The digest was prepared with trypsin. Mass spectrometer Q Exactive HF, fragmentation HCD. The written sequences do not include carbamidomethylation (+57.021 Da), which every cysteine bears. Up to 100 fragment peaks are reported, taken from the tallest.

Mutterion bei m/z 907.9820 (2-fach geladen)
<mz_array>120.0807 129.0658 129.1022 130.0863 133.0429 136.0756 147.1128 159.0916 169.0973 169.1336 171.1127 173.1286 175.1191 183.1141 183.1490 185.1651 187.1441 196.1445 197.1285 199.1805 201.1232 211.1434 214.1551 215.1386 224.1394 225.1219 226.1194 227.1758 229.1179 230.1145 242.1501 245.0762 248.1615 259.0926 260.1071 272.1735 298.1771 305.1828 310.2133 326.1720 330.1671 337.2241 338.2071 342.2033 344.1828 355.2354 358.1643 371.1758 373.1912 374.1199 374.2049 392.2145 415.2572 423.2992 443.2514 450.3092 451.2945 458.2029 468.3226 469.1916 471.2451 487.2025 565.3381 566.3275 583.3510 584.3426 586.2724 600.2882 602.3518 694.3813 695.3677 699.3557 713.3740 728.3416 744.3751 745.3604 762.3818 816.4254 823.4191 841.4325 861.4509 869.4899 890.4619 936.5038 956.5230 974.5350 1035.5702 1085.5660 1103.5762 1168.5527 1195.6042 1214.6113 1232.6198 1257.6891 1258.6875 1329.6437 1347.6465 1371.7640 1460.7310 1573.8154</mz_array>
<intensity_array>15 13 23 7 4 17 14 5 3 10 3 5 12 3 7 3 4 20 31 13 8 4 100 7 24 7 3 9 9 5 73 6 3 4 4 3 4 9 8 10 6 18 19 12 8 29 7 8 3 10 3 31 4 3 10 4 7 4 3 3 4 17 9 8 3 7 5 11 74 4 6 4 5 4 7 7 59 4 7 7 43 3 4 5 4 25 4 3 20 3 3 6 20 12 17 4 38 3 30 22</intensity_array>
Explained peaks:
214.1551: a2
602.3518: y6
242.1501: b2
762.3818: y7
861.4509: y8
1347.6465: y12
392.2145: y4
1460.7310: y13
355.2354: b3
974.5350: y9
224.1394: b2-H2O
129.1022: y1-H2O
1573.8154: y14
1232.6198: y11
1103.5762: y10
338.2071: b3-NH3
337.2241: b3-H2O
487.2025: int IDEE
147.1128: y1
199.1805: int II-CO
342.2033: int IID
374.1199: int DEE
305.1828: y3
227.1758: int II
229.1179: int ID
565.3381: b5-H2O
201.1232: int IS
371.1758: int CPI
823.4191: b7-H2O
183.1490: int PI-CO
358.1643: int IDE
745.3604: y7-NH3
130.0863: y1-NH3
584.3426: y6-H2O
451.2945: b4-NH3
841.4325: b7
225.1219: b2-NH3
744.3751: y7-H2O
245.0762: int DE
695.3677: b6-NH3
1214.6113: y11-H2O
173.1286: int IS-CO
936.5038: b8-H2O
471.2451: int IIDE
956.5230: y9-H2O
694.3813: b6-H2O
1329.6437: y12-H2O
450.3092: b4-H2O
1035.5702: b9-H2O
133.0429: imm. C(cam)
259.0926: int EE
211.1434: int PI
298.1771: int PIS
260.1071: int VC
1195.6042: b10-H2O
583.3510: b5
183.1141: int IS-H2O
1085.5660: y10-H2O
373.1912: int IVC
248.1615: y2
374.2049: y4-H2O
468.3226: b4
Possible peptides:
1. QIIIDEEIVCPISGTK | weak, 50%
2. QIILDEEIVCPISGTK | weak, 50%